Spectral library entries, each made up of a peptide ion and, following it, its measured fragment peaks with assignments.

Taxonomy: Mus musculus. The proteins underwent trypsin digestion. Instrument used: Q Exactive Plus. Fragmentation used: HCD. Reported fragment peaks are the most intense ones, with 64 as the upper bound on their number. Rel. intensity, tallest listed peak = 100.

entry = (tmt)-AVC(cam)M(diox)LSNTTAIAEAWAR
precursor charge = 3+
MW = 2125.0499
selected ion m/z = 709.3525
  peak_mz   rel_int       Ion
  110.071        16
  120.080        15
  136.075        27
  153.065        20
  157.133        14 internal AI-28
  158.091        13     y1-17
  159.091        35     Imm-W
  171.075        11
  173.091         8 internal TA
  175.118        60        y1
  185.091        23
  185.128        13 internal AI
  188.159         8
  198.086        10 internal NT-18
  201.086        12 internal AE
  202.081        10 internal SN
  216.097        22 internal NT
  217.063         8
  229.128        16     y2-17
  230.169       100 whole tag
  246.155        14        y2
  248.179        17
  256.128        10
  258.123        11 internal AW
  272.122        13 internal AEA
  276.669        21
  281.123        11
  301.206        36        b1
  308.668        69
  319.213        10
  358.227        13
  372.279        30        a2
  376.273        41
  376.727        10
  400.274        93        b2
  408.726        13
  415.207        14     y3-17
  432.233        16        y3
  463.304        17
  469.295        88
  503.270        44        y4
  507.266         9
  527.269         8
  548.785         8
  549.280        14
  552.332        19
  616.329        61
  632.312        31        y5
  645.864         9
  655.849        34
  665.415        13
  687.383         8
  703.348        75        y6
  723.333        14        b4
  729.413        29
  749.435        18
  752.447        10
  816.434        69        y7
  887.468        41        y8
  912.494        15
  930.483         8
  988.513        26        y9
 1089.561         9       y10
 1203.609        12       y11
Reliability: 0.90

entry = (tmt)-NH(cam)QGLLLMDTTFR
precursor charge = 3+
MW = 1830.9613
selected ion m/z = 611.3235
  peak_mz   rel_int       Ion
  101.071         4     Imm-Q
  102.055         3
  110.071        21     Imm-H
  120.080        19     Imm-F
  136.075         7
  158.092         8     y1-17
  159.091         9
  167.092        28
  169.133         4
  175.118        19        y1
  176.159         4
  188.159         3
  190.096         3
  199.179         4 internal LL-28
  227.174         3 internal LL
  230.169        45 whole tag
  246.646         3
  247.138         4
  248.179        17
  255.651        71
  261.135         5  b2-17^2+
  269.649        81     b2^2+
  278.162        20
  305.159         6     y2-17
  315.258         4
  316.216         4        a1
  319.680        10
  322.185         3        y2
  325.165         3  b3-17^2+
  333.678        39     b3^2+
  343.252        12
  344.211        18        b1
  353.675        12  b4-17^2+
  361.687         4
  362.188       100     b4^2+
  376.274        21
  396.220        11
  400.274         3
  404.733        32
  410.217         5  b5-17^2+
  412.233         4
  418.730        33     b5^2+
  473.326         4
  475.272        11     b6^2+
  480.255         4
  524.280        24        y4
  538.291         4        b2
  539.372         5
  562.353         3
  563.334         3
  634.372         4
  639.307         9        y5
  667.429         3
  705.408         3
  723.367         4        b4
  738.469         3
  770.346        17        y6
  836.450         3        b5
  838.511         3
  839.012         4
  883.428        15        y7
  996.512         9        y8
 1064.630         4
 1166.617         6       y10
Reliability: 0.90